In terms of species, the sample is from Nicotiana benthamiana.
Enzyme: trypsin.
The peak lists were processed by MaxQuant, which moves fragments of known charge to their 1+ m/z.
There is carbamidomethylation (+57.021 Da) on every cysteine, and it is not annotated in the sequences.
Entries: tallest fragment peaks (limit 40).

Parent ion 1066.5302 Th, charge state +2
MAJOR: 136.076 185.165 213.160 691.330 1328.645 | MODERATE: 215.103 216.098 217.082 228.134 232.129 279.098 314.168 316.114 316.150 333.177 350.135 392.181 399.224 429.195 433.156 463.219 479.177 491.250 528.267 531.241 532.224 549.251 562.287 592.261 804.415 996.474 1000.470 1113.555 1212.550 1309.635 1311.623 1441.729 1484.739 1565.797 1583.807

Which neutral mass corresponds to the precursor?
Applying (m/z − 1.00728) × 2 yields 2131.046 Da.

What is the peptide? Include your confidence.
{"VLYDAEISQIHQSVTDTNV": "99%"}

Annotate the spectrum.
136.08 [imm. Y] | 185.17 [a2] | 213.16 [b2] | 215.10 [y2-NH3] | 216.10 [int(SQ)] | 217.08 [int(TD)] | 232.13 [y2] | 279.10 [int(YD)] | 314.17 [int(AEI)] | 316.11 [int(DAE)] | 316.15 [y3-NH3] | 333.18 [y3] | 350.14 [int(YDA)] | 392.18 [int(LYD)] | 429.20 [int(DAEI)] | 463.22 [int(LYDA)] | 479.18 [int(YDAE)] | 491.25 [b4] | 531.24 [y5-H2O] | 532.22 [y5-NH3] | 549.25 [y5] | 562.29 [b5] | 691.33 [b6] | 804.42 [b7] | 1000.47 [y9] | 1113.56 [y10] | 1311.62 [y12-NH3] | 1328.65 [y12] | 1441.73 [y13] | 1484.74 [b13] | 1565.80 [b14-H2O] | 1583.81 [b14]

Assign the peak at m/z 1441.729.
Peak m/z 1441.729 -> y13: the last 13 residues (ISQIHQSVTDTNV), charge 1+.

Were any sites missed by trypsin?
None present.

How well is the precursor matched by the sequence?
Theoretical m/z = 1066.5289, thus error = +1.2 ppm.